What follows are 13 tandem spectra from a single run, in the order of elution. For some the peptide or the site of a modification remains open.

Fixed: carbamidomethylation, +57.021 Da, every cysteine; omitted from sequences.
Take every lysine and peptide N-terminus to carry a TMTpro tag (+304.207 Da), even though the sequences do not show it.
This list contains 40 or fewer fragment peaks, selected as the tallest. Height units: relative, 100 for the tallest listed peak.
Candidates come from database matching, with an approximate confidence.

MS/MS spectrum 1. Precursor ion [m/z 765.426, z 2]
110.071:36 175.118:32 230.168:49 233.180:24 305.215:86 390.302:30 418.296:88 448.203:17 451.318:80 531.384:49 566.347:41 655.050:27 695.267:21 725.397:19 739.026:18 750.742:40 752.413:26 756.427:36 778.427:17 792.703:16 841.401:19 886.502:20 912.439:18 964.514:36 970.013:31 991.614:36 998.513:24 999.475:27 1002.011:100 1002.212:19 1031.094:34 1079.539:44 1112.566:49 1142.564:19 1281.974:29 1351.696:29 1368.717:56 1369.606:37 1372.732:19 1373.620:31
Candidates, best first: {"ILSCADDK": "99%"}
PTMs: only the fixed ones
Calculated monoisotopic mass: 1528.8416 Da
Protein: Platelet-activating factor acetylhydrolase IB subunit beta (PAFAH1B1, P43034)
Peak assignments:
110.071 36 ?
175.118 32 ?
230.168 49 ?
233.180 24 ?
305.215 86 intact tag
390.302 30 a1
418.296 88 b1
448.203 17 ?
451.318 80 y1
531.384 49 b2
566.347 41 y2
655.050 27 ?
695.267 21 ?
725.397 19 ?
739.026 18 ?
750.742 40 ?
752.413 26 y4
756.427 36 precursor-H2O++
778.427 17 ?
792.703 16 ?
841.401 19 ?
886.502 20 ?
912.439 18 y5
964.514 36 b6
970.013 31 ?
991.614 36 ?
998.513 24 ?
999.475 27 y6
1002.011 100 ?
1002.212 19 ?
1031.094 34 ?
1079.539 44 b7
1112.566 49 y7
1142.564 19 ?
1281.974 29 ?
1351.696 29 ?
1368.717 56 ?
1369.606 37 ?
1372.732 19 ?
1373.620 31 ?

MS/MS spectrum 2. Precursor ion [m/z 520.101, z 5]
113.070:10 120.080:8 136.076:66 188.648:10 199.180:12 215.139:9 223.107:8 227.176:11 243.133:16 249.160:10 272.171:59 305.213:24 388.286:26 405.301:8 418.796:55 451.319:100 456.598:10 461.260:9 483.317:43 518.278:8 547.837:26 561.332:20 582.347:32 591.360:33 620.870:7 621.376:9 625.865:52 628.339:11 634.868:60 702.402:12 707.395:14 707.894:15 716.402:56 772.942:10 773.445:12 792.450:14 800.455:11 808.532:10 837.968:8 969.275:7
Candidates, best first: {"VKEESSYILESN[Deamidated]RK as its M+1 isotope": "90%"}
PTMs: deamidation on N12
Calculated monoisotopic mass: 2594.4737 Da
Protein: Protein RUFY3 (RUFY3, Q7L099)
Peak assignments:
113.070 10 ?
120.080 8 ?
136.076 66 imm(Y)
188.648 10 ?
199.180 12 int. IL-CO
215.139 9 int. LE-CO
223.107 8 ?
227.176 11 int. IL
243.133 16 int. LE
249.160 10 ?
272.171 59 ?
305.213 24 intact tag
388.286 26 ?
405.301 8 ?
418.796 55 b2++
451.319 100 y1
456.598 10 ?
461.260 9 ?
483.317 43 b3++
518.278 8 ?
547.837 26 b4++
561.332 20 ?
582.347 32 b5-H2O++
591.360 33 b5++
620.870 7 ?
621.376 9 ?
625.865 52 b6-H2O++
628.339 11 ?
634.868 60 b6++
702.402 12 ?
707.395 14 b7-H2O++
707.894 15 y9++
716.402 56 b7++
772.942 10 b8++
773.445 12 b8++ iso1
792.450 14 y4-NH3
800.455 11 ?
808.532 10 ?
837.968 8 ?
969.275 7 ?

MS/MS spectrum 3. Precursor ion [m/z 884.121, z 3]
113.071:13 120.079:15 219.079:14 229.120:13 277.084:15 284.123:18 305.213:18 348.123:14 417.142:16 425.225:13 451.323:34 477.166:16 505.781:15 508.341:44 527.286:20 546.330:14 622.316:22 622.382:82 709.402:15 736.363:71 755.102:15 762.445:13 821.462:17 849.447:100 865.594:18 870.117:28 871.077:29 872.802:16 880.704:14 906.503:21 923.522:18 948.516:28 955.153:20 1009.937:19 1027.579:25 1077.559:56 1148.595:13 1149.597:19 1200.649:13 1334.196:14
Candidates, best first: {"EGMNIVEAM[Oxidation]ERFGSRN[Deamidated]GK": "90%"}
PTMs: oxidation on M9 and deamidation on N16
Calculated monoisotopic mass: 2649.3500 Da
Protein: Peptidyl-prolyl cis-trans isomerase A (PPIA, P62937)
Peak assignments:
113.071 13 ?
120.079 15 imm(F)
219.079 14 int. AM[Oxidation]
229.120 13 int. VE
277.084 15 int. M[Oxidation]E
284.123 18 ?
305.213 18 intact tag
348.123 14 int. EAM[Oxidation]
417.142 16 ?
425.225 13 ?
451.323 34 y1
477.166 16 int. EAM[Oxidation]E
505.781 15 ?
508.341 44 y2
527.286 20 y7-NH3++
546.330 14 ?
622.316 22 b3
622.382 82 ?
709.402 15 ?
736.363 71 b4
755.102 15 ?
762.445 13 y4-NH3
821.462 17 ?
849.447 100 b5
865.594 18 ?
870.117 28 ?
871.077 29 ?
872.802 16 ?
880.704 14 ?
906.503 21 y6-NH3
923.522 18 y6
948.516 28 b6
955.153 20 ?
1009.937 19 ?
1027.579 25 ?
1077.559 56 b7
1148.595 13 b8
1149.597 19 ?
1200.649 13 ?
1334.196 14 ?

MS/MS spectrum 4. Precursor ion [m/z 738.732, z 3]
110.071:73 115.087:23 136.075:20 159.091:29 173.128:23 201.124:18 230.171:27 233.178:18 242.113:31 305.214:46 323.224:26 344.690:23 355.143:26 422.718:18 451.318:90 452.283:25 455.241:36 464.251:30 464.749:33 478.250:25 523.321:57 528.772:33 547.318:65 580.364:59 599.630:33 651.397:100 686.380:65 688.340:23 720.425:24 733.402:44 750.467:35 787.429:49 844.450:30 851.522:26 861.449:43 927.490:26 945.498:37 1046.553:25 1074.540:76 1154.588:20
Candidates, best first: {"FAYTGTEMRTVAEK as its M+2 isotope": "90%"}
PTMs: only the fixed ones
Calculated monoisotopic mass: 2211.1855 Da
Protein: Lys-63-specific deubiquitinase BRCC36 (BRCC3, P46736)
Peak assignments:
110.071 73 ?
115.087 23 ?
136.075 20 imm(Y)
159.091 29 ?
173.128 23 int. TV-CO
201.124 18 int. TV
230.171 27 ?
233.178 18 ?
242.113 31 ?
305.214 46 intact tag
323.224 26 ?
344.690 23 ?
355.143 26 ?
422.718 18 ?
451.318 90 y1
452.283 25 b1
455.241 36 ?
464.251 30 ?
464.749 33 ?
478.250 25 ?
523.321 57 b2
528.772 33 ?
547.318 65 ?
580.364 59 y2
599.630 33 ?
651.397 100 y3
686.380 65 b3
688.340 23 ?
720.425 24 ?
733.402 44 ?
750.467 35 y4
787.429 49 b4
844.450 30 b5
851.522 26 y5
861.449 43 ?
927.490 26 b6-H2O
945.498 37 b6
1046.553 25 ?
1074.540 76 b7
1154.588 20 ?

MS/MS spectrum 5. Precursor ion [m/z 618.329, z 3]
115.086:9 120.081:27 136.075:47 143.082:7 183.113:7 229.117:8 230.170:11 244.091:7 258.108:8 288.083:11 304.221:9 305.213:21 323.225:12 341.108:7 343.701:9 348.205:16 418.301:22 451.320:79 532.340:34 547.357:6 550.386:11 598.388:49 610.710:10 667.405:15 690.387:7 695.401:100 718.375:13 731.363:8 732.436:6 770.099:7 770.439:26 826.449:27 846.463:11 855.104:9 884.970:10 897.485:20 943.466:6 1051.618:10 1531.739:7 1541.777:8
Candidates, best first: {"INYMAADGDFK": "99%"}
PTMs: only the fixed ones
Calculated monoisotopic mass: 1851.9686 Da
Protein: Galectin-1 (LGALS1, P09382)
Peak assignments:
115.086 9 int. AA-CO
120.081 27 imm(F)
136.075 47 imm(Y)
143.082 7 int. AA
183.113 7 ?
229.117 8 ?
230.170 11 ?
244.091 7 int. ADG
258.108 8 int. AAD
288.083 11 int. DGD
304.221 9 ?
305.213 21 intact tag
323.225 12 ?
341.108 7 ?
343.701 9 ?
348.205 16 y3-H2O++
418.301 22 b1
451.320 79 y1
532.340 34 b2
547.357 6 ?
550.386 11 ?
598.388 49 y2
610.710 10 ?
667.405 15 a3
690.387 7 ?
695.401 100 b3
718.375 13 ?
731.363 8 ?
732.436 6 ?
770.099 7 ?
770.439 26 y4
826.449 27 b4
846.463 11 ?
855.104 9 ?
884.970 10 ?
897.485 20 b5
943.466 6 ?
1051.618 10 ?
1531.739 7 ?
1541.777 8 ?

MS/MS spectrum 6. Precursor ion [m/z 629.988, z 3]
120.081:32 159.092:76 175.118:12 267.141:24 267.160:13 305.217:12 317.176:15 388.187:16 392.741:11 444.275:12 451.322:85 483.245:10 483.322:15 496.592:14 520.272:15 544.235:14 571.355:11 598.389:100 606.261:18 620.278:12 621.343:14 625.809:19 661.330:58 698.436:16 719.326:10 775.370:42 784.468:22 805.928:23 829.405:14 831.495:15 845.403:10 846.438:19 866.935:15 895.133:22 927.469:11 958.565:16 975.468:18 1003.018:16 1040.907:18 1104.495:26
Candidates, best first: {"N[Ammonia-loss]MQNAEEWFK": "55%", "NMQ[Ammonia-loss]NAEEWFK": "15%"}
Peak assignments, taking the likeliest candidate:
120.081 32 imm(F)
159.092 76 imm(W)
175.118 12 ?
267.141 24 ?
267.160 13 ?
305.217 12 intact tag
317.176 15 ?
388.187 16 ?
392.741 11 y3++
444.275 12 ?
451.322 85 y1
483.245 10 ?
483.322 15 ?
496.592 14 ?
520.272 15 ?
544.235 14 ?
571.355 11 ?
598.389 100 y2
606.261 18 ?
620.278 12 ?
621.343 14 ?
625.809 19 ?
661.330 58 b3
698.436 16 ?
719.326 10 ?
775.370 42 b4
784.468 22 y3
805.928 23 ?
829.405 14 ?
831.495 15 ?
845.403 10 ?
846.438 19 ?
866.935 15 ?
895.133 22 ?
927.469 11 ?
958.565 16 ?
975.468 18 b6
1003.018 16 ?
1040.907 18 ?
1104.495 26 b7

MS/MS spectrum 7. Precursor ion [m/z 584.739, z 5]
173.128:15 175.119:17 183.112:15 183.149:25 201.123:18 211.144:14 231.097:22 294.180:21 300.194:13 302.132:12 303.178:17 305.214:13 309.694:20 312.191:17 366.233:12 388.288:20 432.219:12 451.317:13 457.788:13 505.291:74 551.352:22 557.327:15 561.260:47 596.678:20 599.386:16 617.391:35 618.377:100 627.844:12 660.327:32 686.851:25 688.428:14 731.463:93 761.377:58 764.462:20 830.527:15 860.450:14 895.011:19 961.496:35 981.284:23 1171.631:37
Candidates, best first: {"AELLVTEAPSKPITVTVEEQR as its M+1 isotope": "99%"}
PTMs: only the fixed ones
Calculated monoisotopic mass: 2917.6621 Da
Protein: Basement membrane-specific heparan sulfate proteoglycan core protein (HSPG2, P98160)
Peak assignments:
173.128 15 int. VT-CO
175.119 17 y1
183.112 15 int. VT-H2O
183.149 25 int. PI-CO
201.123 18 int. VT
211.144 14 int. PI
231.097 22 int. TE
294.180 21 int. PIT-H2O
300.194 13 int. VTV
302.132 12 int. TEA
303.178 17 y2
305.214 13 intact tag
309.694 20 ?
312.191 17 int. PIT
366.233 12 ?
388.288 20 ?
432.219 12 y3
451.317 13 ?
457.788 13 ?
505.291 74 b2
551.352 22 ?
557.327 15 ?
561.260 47 y4
596.678 20 y13+++
599.386 16 int. PSK-H2O
617.391 35 int. PSK
618.377 100 b3
627.844 12 ?
660.327 32 y5
686.851 25 ?
688.428 14 int. APSK
731.463 93 b4
761.377 58 y6
764.462 20 ?
830.527 15 b5
860.450 14 y7
895.011 19 ?
961.496 35 y8
981.284 23 ?
1171.631 37 y10

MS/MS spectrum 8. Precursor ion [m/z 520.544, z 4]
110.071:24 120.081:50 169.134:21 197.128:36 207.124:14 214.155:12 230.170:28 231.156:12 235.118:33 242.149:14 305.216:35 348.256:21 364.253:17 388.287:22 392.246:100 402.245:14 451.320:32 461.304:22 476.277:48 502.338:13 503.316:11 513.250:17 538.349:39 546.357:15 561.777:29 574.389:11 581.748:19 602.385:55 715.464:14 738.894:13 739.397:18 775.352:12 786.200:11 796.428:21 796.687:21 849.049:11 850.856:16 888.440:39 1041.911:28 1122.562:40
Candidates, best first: {"SPLLQLPHIEEDNLR as its M+1 isotope": "99%"}
PTMs: only the fixed ones
Calculated monoisotopic mass: 2077.1492 Da
Protein: Translocation protein SEC63 homolog (SEC63, Q9UGP8)
Peak assignments:
110.071 24 imm(H)
120.081 50 ?
169.134 21 ?
197.128 36 ?
207.124 14 int. PH-CO
214.155 12 int. LQ-CO
230.170 28 ?
231.156 12 ?
235.118 33 int. PH
242.149 14 int. LQ
305.216 35 intact tag
348.256 21 ?
364.253 17 a1
388.287 22 ?
392.246 100 b1
402.245 14 y3
451.320 32 ?
461.304 22 a2
476.277 48 ?
502.338 13 ?
503.316 11 ?
513.250 17 y8++
538.349 39 ?
546.357 15 ?
561.777 29 y9++
574.389 11 a3
581.748 19 ?
602.385 55 b3
715.464 14 b4
738.894 13 y12++
739.397 18 y12++ iso1
775.352 12 y6
786.200 11 ?
796.428 21 ?
796.687 21 ?
849.049 11 ?
850.856 16 ?
888.440 39 y7
1041.911 28 ?
1122.562 40 y9

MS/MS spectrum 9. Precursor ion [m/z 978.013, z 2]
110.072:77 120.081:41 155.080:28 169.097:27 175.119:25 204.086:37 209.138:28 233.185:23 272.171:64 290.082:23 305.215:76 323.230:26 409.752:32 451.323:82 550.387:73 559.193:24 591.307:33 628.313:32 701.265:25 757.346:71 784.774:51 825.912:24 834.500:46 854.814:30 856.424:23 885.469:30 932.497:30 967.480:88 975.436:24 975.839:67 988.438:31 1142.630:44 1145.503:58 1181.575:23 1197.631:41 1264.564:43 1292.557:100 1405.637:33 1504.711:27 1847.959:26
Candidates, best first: {"YCEVCEFLVK": "99%"}
PTMs: only the fixed ones
Calculated monoisotopic mass: 1954.0189 Da
Protein: Prosaposin (PSAP, P07602)
Peak assignments:
110.072 77 ?
120.081 41 imm(F)
155.080 28 ?
169.097 27 ?
175.119 25 ?
204.086 37 ?
209.138 28 ?
233.185 23 ?
272.171 64 ?
290.082 23 ?
305.215 76 intact tag
323.230 26 ?
409.752 32 ?
451.323 82 y1
550.387 73 y2
559.193 24 ?
591.307 33 ?
628.313 32 b2
701.265 25 ?
757.346 71 b3
784.774 51 ?
825.912 24 ?
834.500 46 ?
854.814 30 ?
856.424 23 b4
885.469 30 ?
932.497 30 ?
967.480 88 ?
975.436 24 ?
975.839 67 ?
988.438 31 ?
1142.630 44 ?
1145.503 58 b6
1181.575 23 ?
1197.631 41 ?
1264.564 43 a7
1292.557 100 b7
1405.637 33 b8
1504.711 27 b9
1847.959 26 ?

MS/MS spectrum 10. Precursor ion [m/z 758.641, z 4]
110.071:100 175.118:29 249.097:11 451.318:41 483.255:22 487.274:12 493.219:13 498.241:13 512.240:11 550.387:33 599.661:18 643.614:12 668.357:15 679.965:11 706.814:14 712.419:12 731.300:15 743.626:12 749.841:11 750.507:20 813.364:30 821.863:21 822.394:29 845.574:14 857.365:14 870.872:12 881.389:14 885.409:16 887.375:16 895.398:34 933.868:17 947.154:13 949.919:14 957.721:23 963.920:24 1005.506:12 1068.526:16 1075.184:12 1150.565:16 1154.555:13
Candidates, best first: {"FTDCGHFQN[Deamidated]TEFHELITVVK": "75%", "FTDCGHFQ[Deamidated]NTEFHELITVVK": "10%"}
Protein: Serine hydrolase RBBP9 (RBBP9, O75884)
Peak assignments, taking the likeliest candidate:
110.071 100 imm(H)
175.118 29 ?
249.097 11 ?
451.318 41 y1
483.255 22 ?
487.274 12 ?
493.219 13 ?
498.241 13 ?
512.240 11 ?
550.387 33 y2
599.661 18 ?
643.614 12 ?
668.357 15 b3
679.965 11 ?
706.814 14 b9++
712.419 12 ?
731.300 15 ?
743.626 12 ?
749.841 11 ?
750.507 20 y4
813.364 30 ?
821.863 21 b11++
822.394 29 ?
845.574 14 y5-H2O
857.365 14 ?
870.872 12 ?
881.389 14 ?
885.409 16 b5
887.375 16 ?
895.398 34 b12++
933.868 17 ?
947.154 13 ?
949.919 14 ?
957.721 23 ?
963.920 24 b13++
1005.506 12 ?
1068.526 16 ?
1075.184 12 ?
1150.565 16 ?
1154.555 13 ?

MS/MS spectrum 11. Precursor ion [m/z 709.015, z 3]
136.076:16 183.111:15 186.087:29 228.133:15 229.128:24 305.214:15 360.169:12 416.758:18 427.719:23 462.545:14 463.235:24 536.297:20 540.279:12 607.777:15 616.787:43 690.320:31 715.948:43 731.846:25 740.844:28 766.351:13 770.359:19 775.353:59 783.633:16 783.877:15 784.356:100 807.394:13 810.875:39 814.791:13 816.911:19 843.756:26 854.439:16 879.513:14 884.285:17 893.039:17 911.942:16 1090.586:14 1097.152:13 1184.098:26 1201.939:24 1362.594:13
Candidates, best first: {"DRYDAFCFTSALAGQV": "80%"}
Peak assignments:
136.076 16 imm(Y)
183.111 15 ?
186.087 29 int. GQ
228.133 15 y2-H2O
229.128 24 ?
305.214 15 intact tag
360.169 12 ?
416.758 18 ?
427.719 23 b4++
462.545 14 ?
463.235 24 b5++
536.297 20 ?
540.279 12 ?
607.777 15 b7-H2O++
616.787 43 b7++
690.320 31 b8++
715.948 43 ?
731.846 25 b9-H2O++
740.844 28 b9++
766.351 13 ?
770.359 19 ?
775.353 59 b10-H2O++
783.633 16 ?
783.877 15 ?
784.356 100 b10++
807.394 13 ?
810.875 39 b11-H2O++
814.791 13 ?
816.911 19 ?
843.756 26 ?
854.439 16 b4
879.513 14 ?
884.285 17 ?
893.039 17 ?
911.942 16 b13++
1090.586 14 ?
1097.152 13 ?
1184.098 26 ?
1201.939 24 ?
1362.594 13 b8-NH3

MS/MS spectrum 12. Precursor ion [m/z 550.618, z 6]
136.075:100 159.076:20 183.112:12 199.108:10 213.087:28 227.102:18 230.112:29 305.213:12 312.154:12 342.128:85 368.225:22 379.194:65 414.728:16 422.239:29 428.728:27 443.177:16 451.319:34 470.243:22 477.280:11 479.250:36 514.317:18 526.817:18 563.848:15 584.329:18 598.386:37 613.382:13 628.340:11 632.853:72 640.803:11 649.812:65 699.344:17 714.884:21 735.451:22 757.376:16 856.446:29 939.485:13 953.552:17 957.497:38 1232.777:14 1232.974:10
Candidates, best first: {"HGEEVTPEDVLSAAMYPDVFAHFK as its M+1 isotope": "99%"}
PTMs: only the fixed ones
Calculated monoisotopic mass: 3296.6673 Da
Protein: Pyruvate carboxylase, mitochondrial (PC, P11498)
Peak assignments:
136.075 100 imm(Y)
159.076 20 int. SA
183.112 12 ?
199.108 10 int. TP
213.087 28 int. PD
227.102 18 int. PE
230.112 29 int. SAA
305.213 12 intact tag
312.154 12 int. PDV
342.128 85 int. PED
368.225 22 y3++
379.194 65 b4++
414.728 16 ?
422.239 29 y8+++
428.728 27 b5++
443.177 16 int. TPED
451.319 34 y1
470.243 22 b6-H2O++
477.280 11 y5++
479.250 36 b6++
514.317 18 ?
526.817 18 y6++
563.848 15 ?
584.329 18 y7++
598.386 37 y2
613.382 13 ?
628.340 11 b3
632.853 72 y8++
640.803 11 b9-H2O++
649.812 65 b9++
699.344 17 b10++
714.884 21 ?
735.451 22 y3
757.376 16 b4
856.446 29 b5
939.485 13 b6-H2O
953.552 17 y5
957.497 38 b6
1232.777 14 ?
1232.974 10 ?

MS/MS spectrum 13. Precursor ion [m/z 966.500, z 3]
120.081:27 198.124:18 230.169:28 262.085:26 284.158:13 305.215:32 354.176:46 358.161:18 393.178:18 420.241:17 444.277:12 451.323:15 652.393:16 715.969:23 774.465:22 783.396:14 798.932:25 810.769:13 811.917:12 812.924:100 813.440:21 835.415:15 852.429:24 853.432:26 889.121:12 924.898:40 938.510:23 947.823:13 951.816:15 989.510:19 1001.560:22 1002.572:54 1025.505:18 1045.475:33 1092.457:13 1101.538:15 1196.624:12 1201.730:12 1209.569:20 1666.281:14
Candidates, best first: {"DFSEFDFKPQQLVSDICTI": "85%"}
PTMs: only the fixed ones
Calculated monoisotopic mass: 2896.4814 Da
Protein: Ubiquitin conjugation factor E4 A (UBE4A, Q14139)
Peak assignments:
120.081 27 imm(F)
198.124 18 ?
230.169 28 ?
262.085 26 ?
284.158 13 ?
305.215 32 intact tag
354.176 46 int. PQQ
358.161 18 ?
393.178 18 y3
420.241 17 b1
444.277 12 ?
451.323 15 ?
652.393 16 ?
715.969 23 ?
774.465 22 ?
783.396 14 ?
798.932 25 ?
810.769 13 ?
811.917 12 ?
812.924 100 b8++
813.440 21 ?
835.415 15 ?
852.429 24 ?
853.432 26 ?
889.121 12 ?
924.898 40 ?
938.510 23 ?
947.823 13 ?
951.816 15 ?
989.510 19 b11++
1001.560 22 ?
1002.572 54 ?
1025.505 18 ?
1045.475 33 b6
1092.457 13 ?
1101.538 15 ?
1196.624 12 b15++
1201.730 12 ?
1209.569 20 ?
1666.281 14 ?

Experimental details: The origin of the sample is Homo sapiens. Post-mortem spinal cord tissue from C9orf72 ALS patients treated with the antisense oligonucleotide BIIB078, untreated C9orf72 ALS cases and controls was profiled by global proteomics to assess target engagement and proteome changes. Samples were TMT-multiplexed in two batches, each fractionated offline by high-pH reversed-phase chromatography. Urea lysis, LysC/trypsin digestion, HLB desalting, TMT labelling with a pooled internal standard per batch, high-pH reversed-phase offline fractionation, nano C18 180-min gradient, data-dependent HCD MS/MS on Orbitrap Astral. Sample details: run type: fraction series; material: spinal cord tissue; extract: high-pH reversed-phase peptide fraction; fraction: 87. Digestion: trypsin. Instrument: Orbitrap Astral; fragmentation: HCD.